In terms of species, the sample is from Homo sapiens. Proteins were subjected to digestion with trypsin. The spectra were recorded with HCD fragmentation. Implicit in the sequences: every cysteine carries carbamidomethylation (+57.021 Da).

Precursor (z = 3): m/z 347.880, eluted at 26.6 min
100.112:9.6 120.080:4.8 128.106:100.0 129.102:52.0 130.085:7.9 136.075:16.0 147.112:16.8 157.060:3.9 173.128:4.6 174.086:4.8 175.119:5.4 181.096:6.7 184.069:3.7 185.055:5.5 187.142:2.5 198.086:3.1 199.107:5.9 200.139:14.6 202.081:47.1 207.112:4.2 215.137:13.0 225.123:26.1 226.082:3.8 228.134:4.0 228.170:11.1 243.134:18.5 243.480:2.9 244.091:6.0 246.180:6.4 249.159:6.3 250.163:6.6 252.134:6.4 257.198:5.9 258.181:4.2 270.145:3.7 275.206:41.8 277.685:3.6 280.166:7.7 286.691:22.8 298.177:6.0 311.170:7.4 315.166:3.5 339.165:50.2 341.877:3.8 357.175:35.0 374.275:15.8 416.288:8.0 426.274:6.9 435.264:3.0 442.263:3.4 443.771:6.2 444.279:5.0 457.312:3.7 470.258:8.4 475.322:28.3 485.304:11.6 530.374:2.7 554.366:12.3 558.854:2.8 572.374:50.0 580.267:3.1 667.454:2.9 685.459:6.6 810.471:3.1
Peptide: (ac)-ISNLPTVKK (99%)
PTMs: acetylation on the N-terminus | Matched intensity: 80% | Neutral mass: 1040.618 Da | Order not shown by the fragments: none
Fragment annotation:
mz,ion
128.106,a1
129.102,y1-H2O
130.085,y1-NH3
147.112,y1
174.086,internal-SN-CO
181.096,internal-PT-H2O
184.069,internal-SN-H2O
199.107,internal-PT
200.139,internal-NL-CO
202.081,internal-SN
215.137,a2
225.123,b2-H2O
228.134,internal-NL
228.170,internal-VK
243.134,b2
257.198,y2-H2O
258.181,y2-NH3
275.206,y2
277.685,y5-H2O²⁺
280.166,internal-PTV-H2O
286.691,y5²⁺
298.177,internal-PTV
315.166,internal-SNL
339.165,b3-H2O
341.877,precursor-H2O³⁺
357.175,b3
374.275,y3
442.263,a4
443.771,y8²⁺
457.312,y4-H2O
470.258,b4
475.322,y4
554.366,y5-H2O
572.374,y5
685.459,y6